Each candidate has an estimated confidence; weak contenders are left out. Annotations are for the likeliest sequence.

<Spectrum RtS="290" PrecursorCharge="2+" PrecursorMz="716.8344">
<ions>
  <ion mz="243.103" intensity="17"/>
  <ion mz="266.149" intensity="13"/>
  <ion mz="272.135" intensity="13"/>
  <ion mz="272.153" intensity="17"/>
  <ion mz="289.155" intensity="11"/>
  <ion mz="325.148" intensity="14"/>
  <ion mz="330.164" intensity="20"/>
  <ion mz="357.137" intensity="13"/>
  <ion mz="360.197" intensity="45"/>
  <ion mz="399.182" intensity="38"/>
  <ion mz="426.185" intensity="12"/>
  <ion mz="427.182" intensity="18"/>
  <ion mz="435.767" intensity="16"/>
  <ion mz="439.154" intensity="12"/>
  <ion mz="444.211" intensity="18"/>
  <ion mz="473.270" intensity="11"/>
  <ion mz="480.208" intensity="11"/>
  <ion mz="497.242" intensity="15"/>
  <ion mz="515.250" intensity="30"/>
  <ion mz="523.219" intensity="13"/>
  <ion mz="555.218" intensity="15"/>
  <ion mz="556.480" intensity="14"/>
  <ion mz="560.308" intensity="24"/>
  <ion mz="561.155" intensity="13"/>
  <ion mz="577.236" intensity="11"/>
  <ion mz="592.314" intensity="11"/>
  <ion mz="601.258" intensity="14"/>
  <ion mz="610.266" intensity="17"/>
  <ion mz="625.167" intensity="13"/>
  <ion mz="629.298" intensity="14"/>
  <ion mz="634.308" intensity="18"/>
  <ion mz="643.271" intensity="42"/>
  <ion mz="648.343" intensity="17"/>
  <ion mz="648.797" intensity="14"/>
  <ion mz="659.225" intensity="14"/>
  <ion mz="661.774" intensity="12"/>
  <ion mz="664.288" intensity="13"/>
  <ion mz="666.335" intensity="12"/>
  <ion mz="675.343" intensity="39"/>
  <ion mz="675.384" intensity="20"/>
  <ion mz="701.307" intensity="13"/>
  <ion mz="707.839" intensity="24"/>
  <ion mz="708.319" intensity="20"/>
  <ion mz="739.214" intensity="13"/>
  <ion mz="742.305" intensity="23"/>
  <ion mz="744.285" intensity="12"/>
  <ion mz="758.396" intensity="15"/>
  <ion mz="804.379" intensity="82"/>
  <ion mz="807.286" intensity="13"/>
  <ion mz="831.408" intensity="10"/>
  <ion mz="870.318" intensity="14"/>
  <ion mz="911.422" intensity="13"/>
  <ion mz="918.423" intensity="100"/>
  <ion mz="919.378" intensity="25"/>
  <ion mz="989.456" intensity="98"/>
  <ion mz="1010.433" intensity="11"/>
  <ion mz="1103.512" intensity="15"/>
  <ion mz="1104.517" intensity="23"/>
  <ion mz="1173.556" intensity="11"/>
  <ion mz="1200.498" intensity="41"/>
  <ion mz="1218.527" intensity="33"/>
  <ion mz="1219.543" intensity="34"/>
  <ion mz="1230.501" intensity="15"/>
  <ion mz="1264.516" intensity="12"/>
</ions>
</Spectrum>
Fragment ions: y2-NH3 272.135, y2 289.155, b3 330.164, y3 360.197, b4-NH3 427.182, b4 444.211, b5-H2O 497.242, b5 515.250, y5 560.308, y11-NH3 2+ 601.258, b6 629.298, y6 675.343, prec-H2O 2+ 707.839, prec-NH3 2+ 708.319, y7 804.379, y8 918.423, y9 989.456, y10 1103.512, y11-H2O 1200.498, y11 1218.527
Top hit: TIDNANEDSIANR [99%]
Molecular formula: C56H93N19O25 | Error: -3.3 ppm | Bonds covered: 9 of 12 | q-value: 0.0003 | Residues whose order the peaks leave open: T1-I2, S9-I10, N12-R13

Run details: Peptides were generated by digestion with trypsin.